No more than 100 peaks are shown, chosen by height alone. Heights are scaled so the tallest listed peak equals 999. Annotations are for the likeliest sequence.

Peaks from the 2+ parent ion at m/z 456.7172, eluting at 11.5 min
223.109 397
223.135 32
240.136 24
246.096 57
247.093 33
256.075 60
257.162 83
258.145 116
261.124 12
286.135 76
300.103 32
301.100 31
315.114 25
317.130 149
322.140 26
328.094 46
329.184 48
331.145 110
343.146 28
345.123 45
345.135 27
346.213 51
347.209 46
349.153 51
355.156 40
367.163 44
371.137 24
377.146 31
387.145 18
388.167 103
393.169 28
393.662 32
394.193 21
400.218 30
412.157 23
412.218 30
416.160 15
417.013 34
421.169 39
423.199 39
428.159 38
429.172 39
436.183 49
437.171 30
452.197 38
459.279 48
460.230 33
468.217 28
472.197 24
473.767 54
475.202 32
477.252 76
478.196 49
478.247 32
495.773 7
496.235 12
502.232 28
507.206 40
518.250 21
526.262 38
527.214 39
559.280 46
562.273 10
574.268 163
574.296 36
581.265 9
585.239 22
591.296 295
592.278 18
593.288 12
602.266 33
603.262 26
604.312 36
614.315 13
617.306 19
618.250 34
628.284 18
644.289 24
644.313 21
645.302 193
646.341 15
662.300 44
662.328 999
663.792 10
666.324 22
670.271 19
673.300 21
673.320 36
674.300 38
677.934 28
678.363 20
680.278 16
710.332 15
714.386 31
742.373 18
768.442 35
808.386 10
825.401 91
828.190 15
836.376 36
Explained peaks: 346.213 -> y3 | 477.252 -> y4 | 591.296 -> y5 | 662.328 -> y6 | 825.401 -> y7 | 322.140 -> b3 | 436.183 -> b4 | 257.162 -> y2-H2O | 258.145 -> y2-NH3 | 329.184 -> y3-NH3 | 460.230 -> y4-NH3 | 574.268 -> y5-NH3 | 645.302 -> y6-NH3 | 808.386 -> y7-NH3 | 223.109 -> a2 | 317.130 -> int. ANM | 331.145 -> int. MAQ | 349.153 -> int. YAN | 388.167 -> int. ANMA
Putative peptide: SYANMAQK [0.99]
Monoisotopic mass: 911.4171 Da
Error: +3.0 ppm
Intensity explained: 56%
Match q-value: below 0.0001
Protein: SPOR domain-containing protein (BruAb1_0890, Q57DM9)
Protein's organism: Brucella abortus
Observed mass: 911.420 Da

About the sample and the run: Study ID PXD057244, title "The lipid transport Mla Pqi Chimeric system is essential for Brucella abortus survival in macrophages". The sample was prepared from Brucella abortus. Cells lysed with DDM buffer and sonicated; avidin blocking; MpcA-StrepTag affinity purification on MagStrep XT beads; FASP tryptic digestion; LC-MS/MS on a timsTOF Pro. Conditions of this sample: material: cell lysate; extract: Strep-tag affinity pull-down of MpcA (MagStrep XT beads). Peptides were produced with trypsin as the protease. MS instrument: timsTOF Pro.